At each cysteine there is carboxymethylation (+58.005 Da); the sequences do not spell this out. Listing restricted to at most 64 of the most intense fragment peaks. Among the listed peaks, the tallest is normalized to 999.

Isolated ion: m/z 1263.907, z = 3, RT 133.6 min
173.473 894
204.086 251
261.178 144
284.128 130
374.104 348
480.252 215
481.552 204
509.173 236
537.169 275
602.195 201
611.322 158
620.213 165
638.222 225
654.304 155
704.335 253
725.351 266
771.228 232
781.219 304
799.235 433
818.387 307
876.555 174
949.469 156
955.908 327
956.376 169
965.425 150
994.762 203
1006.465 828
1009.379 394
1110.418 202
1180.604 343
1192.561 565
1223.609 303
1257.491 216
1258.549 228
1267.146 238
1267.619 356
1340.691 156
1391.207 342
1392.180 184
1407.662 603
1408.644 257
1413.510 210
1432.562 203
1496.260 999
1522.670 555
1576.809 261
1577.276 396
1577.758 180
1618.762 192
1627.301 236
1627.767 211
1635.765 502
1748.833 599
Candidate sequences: {"CPDYTCPITFSSPADITILLDGSASVGSHNFDTTK": "very likely, 90%"}
Mods: only the fixed ones
Elemental formula: C164H249N39O60S2
Monoisotopic mass: 3788.7073 Da
Neutral mass: 3788.699 Da
Stretches of unproven order: C1-D3, P7-I8, S12-I18, G22-A24, S25-V26, G27-H29, N30-K35
Fragment annotation:
284.128,int(PAD)
374.104,b3
509.173,a4
537.169,b4
620.213,b5-H2O
638.222,b5
704.335,y14^2
725.351,y6
781.219,b6-H2O
799.235,b6
818.387,y16^2
1006.465,y9
1009.379,b8
1110.418,b9
1192.561,y11
1223.609,y24^2
1257.491,b10
1267.146,y25^2
1340.691,y26^2
1391.207,y27^2
1407.662,y14
1496.260,y29^2
1522.670,y15
1618.762,y16-NH3
1627.301,y31^2
1635.765,y16
1748.833,y17

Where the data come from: Organism of origin: Sus scrofa. The sample: material: vocal fold; treatment: decellularized. For digestion, trypsin was used. Tandem mass spectra were obtained on Orbitrap Fusion.